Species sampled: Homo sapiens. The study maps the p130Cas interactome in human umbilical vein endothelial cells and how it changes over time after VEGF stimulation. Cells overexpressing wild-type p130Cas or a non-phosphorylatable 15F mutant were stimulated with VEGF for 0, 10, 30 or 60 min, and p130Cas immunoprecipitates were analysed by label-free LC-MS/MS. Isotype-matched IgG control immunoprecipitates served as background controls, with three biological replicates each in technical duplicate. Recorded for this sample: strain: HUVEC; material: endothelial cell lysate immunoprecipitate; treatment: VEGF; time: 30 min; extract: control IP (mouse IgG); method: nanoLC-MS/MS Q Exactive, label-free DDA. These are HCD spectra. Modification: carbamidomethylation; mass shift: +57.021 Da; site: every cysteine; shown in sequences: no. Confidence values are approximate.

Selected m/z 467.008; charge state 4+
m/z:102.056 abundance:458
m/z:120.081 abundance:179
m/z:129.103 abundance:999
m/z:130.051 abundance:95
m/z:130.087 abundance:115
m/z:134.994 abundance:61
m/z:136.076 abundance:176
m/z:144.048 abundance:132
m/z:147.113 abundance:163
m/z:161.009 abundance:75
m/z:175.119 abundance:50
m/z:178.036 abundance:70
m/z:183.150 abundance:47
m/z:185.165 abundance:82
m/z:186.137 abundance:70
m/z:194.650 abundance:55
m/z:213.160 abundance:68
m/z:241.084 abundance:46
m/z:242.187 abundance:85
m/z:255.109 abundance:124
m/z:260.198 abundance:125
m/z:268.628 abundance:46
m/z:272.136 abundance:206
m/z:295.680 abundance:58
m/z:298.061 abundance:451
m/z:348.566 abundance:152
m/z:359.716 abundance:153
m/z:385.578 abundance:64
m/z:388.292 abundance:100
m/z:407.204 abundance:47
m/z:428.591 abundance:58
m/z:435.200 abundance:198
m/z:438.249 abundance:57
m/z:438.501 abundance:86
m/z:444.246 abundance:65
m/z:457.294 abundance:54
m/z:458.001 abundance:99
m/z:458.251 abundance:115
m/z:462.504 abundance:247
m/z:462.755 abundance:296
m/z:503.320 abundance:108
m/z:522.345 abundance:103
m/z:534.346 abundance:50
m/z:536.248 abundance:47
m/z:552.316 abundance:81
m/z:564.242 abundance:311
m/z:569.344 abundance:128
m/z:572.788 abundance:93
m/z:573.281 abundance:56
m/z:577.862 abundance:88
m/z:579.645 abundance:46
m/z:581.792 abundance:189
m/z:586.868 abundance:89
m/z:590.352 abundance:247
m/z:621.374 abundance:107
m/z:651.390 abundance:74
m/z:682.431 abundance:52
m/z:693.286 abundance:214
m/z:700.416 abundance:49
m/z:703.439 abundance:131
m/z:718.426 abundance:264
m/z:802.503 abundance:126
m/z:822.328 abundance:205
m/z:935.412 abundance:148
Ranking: {"DRYEEEIKVLSDKLK": "near certain, 99%"}
Molecular formula: C82H137N21O28
Calculated mass: 1863.9942 Da
Intensity explained: 71%
Cleavages seen: 14 of 14
Source protein: Tropomyosin alpha-1 chain (TPM1, P09493)
Protein's organism: Homo sapiens
Ions assigned:
y1 147.113
y2 260.198
y3 388.292
y3^2+ 194.650
y4 503.320
y5 590.352
y5^2+ 295.680
y6 703.439
y7 802.503
y9^2+ 522.345
y9^3+ 348.566
y10^2+ 586.868
y11^2+ 651.390
y14^4+ 438.249
b2 272.136
b3 435.200
b4 564.242
b5 693.286
b6 822.328
b7 935.412
b9^2+ 581.792
y1-18 129.103
y1-17 130.087
y2-18 242.187
y3-17^2+ 186.137
y8-17^2+ 457.294
y10-18^2+ 577.862
b2-17 255.109
b9-18^2+ 572.788
b9-17^2+ 573.281
a3 407.204
a4 536.248
parent-18^4+ 462.504
parent-17^4+ 462.755
int(VL-28) 185.165
int(VL) 213.160
int(LSDK) 444.246
E immonium 102.056
Y immonium 136.076
y14^4+ isotope 438.501